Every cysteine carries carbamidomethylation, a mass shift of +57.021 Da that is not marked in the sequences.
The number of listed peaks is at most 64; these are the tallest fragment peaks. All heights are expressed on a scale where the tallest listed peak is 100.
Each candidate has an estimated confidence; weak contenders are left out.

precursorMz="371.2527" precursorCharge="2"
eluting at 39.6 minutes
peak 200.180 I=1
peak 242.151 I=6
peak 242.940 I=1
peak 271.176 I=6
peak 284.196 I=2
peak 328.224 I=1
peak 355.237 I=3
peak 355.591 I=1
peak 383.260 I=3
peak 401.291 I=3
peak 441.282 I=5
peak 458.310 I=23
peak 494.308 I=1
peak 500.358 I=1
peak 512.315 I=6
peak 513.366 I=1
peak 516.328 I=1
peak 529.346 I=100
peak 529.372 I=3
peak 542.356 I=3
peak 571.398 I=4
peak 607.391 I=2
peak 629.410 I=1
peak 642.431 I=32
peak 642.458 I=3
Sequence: VLAGILR 95%
Modified residues: none
Chemical formula: C34H64N10O8
Calculated mass: 740.4909 Da
Mass error: -0.0 ppm
Precursor neutral mass: 740.491 Da
Marked peaks:
peak 200.180 I=1 = ?
peak 242.151 I=6 = internal-LAG
peak 242.940 I=1 = ?
peak 271.176 I=6 = y2-NH3+
peak 284.196 I=2 = b3+
peak 328.224 I=1 = ?
peak 355.237 I=3 = internal-LAGI
peak 355.591 I=1 = ?
peak 383.260 I=3 = ?
peak 401.291 I=3 = y3+
peak 441.282 I=5 = y4-NH3+
peak 458.310 I=23 = y4+
peak 494.308 I=1 = ?
peak 500.358 I=1 = ?
peak 512.315 I=6 = y5-NH3+
peak 513.366 I=1 = ?
peak 516.328 I=1 = ?
peak 529.346 I=100 = y5+
peak 529.372 I=3 = ?
peak 542.356 I=3 = ?
peak 571.398 I=4 = ?
peak 607.391 I=2 = ?
peak 629.410 I=1 = ?
peak 642.431 I=32 = y6+
peak 642.458 I=3 = ?

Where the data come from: The sample was prepared from Homo sapiens. Sample details: strain: FreeStyle 293-F; material: cells; treatment: glucagon (1-29); dose: 1 µM; time: 10 min. The digesting enzyme was trypsin.